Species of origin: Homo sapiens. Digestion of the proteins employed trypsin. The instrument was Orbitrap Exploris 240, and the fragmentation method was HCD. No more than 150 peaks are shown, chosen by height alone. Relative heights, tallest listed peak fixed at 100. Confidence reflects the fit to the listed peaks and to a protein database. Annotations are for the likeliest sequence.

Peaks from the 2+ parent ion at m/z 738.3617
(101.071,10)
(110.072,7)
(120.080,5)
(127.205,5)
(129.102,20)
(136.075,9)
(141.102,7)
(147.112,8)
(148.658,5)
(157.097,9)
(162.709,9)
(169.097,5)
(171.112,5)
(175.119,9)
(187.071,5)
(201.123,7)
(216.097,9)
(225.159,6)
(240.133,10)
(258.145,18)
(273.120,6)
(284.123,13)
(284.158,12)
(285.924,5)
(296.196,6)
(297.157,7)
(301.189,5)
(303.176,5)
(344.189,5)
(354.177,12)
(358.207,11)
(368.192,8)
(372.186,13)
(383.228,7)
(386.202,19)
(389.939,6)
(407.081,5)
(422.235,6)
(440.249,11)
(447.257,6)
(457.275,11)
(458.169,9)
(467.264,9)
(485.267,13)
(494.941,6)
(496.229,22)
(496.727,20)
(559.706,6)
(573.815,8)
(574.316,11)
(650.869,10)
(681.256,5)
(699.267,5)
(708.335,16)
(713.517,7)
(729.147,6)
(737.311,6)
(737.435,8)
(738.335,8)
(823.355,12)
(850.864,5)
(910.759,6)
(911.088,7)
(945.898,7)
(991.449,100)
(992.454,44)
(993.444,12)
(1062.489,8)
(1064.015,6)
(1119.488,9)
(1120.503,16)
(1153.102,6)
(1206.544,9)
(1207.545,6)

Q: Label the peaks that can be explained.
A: [(147.11, "y1+ +K"), (447.26, "y4+ +TAQ"), (708.34, "y7+ +ACS"), (823.36, "y8+ +D"), (991.45, "y10+ +PA"), (496.23, "y10++"), (1062.49, "y11+ +A"), (1119.49, "y12+ +G"), (1206.54, "y13+ +S"), (157.10, "b2+ +VG"), (485.27, "b6+"), (258.15, "y2-NH3+"), (467.26, "b6-H2O+"), (129.10, "a2+"), (457.28, "a6+"), (216.10, "internal SGA"), (240.13, "internal APA"), (284.12, "internal PAD"), (297.16, "internal GAPA"), (458.17, "internal PADAC"), (101.07, "imm(Q)"), (496.73, "y10++ M+1"), (992.45, "y10+ M+1"), (1207.55, "y13+ M+1")]

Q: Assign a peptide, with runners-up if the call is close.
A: VGLSGAPADACSTAQK [high, 99%]

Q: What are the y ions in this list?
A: y1, y4, y7, y8, y10, y11, y12 and y13.

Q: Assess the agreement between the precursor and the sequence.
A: The error is +0.2 ppm relative to the theoretical m/z of 738.3616.